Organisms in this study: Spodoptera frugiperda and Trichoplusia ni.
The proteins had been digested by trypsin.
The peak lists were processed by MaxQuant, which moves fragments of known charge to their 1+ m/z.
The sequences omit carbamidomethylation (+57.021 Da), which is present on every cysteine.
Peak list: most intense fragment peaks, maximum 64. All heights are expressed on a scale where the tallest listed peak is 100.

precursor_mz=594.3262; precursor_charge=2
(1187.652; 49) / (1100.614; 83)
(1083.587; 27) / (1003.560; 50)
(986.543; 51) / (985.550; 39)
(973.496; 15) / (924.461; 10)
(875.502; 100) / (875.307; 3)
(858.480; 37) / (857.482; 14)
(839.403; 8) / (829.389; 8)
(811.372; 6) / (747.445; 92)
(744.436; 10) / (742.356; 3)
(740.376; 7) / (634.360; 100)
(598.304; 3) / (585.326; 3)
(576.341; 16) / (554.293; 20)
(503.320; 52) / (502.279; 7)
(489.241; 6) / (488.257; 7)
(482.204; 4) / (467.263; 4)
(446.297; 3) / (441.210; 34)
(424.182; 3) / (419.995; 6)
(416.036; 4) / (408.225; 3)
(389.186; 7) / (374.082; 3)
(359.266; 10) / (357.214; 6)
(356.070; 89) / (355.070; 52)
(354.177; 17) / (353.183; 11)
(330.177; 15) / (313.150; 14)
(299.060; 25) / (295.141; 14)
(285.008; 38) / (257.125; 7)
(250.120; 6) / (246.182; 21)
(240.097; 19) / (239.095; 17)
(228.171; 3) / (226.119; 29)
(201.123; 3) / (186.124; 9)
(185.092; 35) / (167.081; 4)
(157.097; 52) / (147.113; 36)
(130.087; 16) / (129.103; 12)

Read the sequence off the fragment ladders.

Converting the precursor at m/z 594.3262 (2+) to neutral mass gives 1186.638 Da.

For the y series, read from the C-terminus and start from water plus a proton (19.018):
y1 147.113: +128.095 = K
y2 246.182: +99.069 = V
y3 359.266: +113.084 = L/I
y4 446.297: +87.031 = S
y5 503.320: +57.023 = G
y6 634.360: +131.040 = M
y7 747.445: +113.085 = L/I
y8 875.502: +128.057 = Q
y9 1003.560: +128.058 = Q
y10 1100.614: +97.054 = P
Interval from the last y ion to the full peptide (MH+): 87.03 = S

b series (read from the N-terminus; start 1.007, a proton):
b2 185.092: +184.085 = a mass that would fit P + S
b3 313.150: +128.058 = Q
b4 441.210: +128.060 = Q
b5 554.293: +113.083 = L/I
b7 742.356: +188.063 = a mass that would fit G + M, or S + T
b8 829.389: +87.033 = S
From the last b ion to the whole peptide (MH+ - H2O): 340.25 = an unread stretch

Peptide: SPQQIMGSLVK | calculated mass: 1186.638 Da. Telling L from I takes more than these masses.

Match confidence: 0.99
What each peak is:
  129.103 y1-H2O
  130.087 y1-NH3
  147.113 y1
  157.097 a2
  167.081 b2-H2O
  185.092 b2
  201.123 internal SL
  226.119 internal PQ
  228.171 y2-H2O
  246.182 y2
  257.125 internal QQ
  295.141 b3-H2O
  313.150 b3
  354.177 internal PQQ
  357.214 internal GSLV
  359.266 y3
  389.186 internal IMGS
  424.182 b4-NH3
  441.210 b4
  446.297 y4
  467.263 internal PQQI
  502.279 y9^2+
  503.320 y5
  554.293 b5
  585.326 precursor-H2O^2+
  598.304 internal PQQIM
  634.360 y6
  742.356 b7
  747.445 y7
  811.372 b8-H2O
  829.389 b8
  858.480 y8-NH3
  875.502 y8
  924.461 b9-H2O
  985.550 y9-H2O
  986.543 y9-NH3
  1003.560 y9
  1083.587 y10-NH3
  1100.614 y10
  1187.652 precursor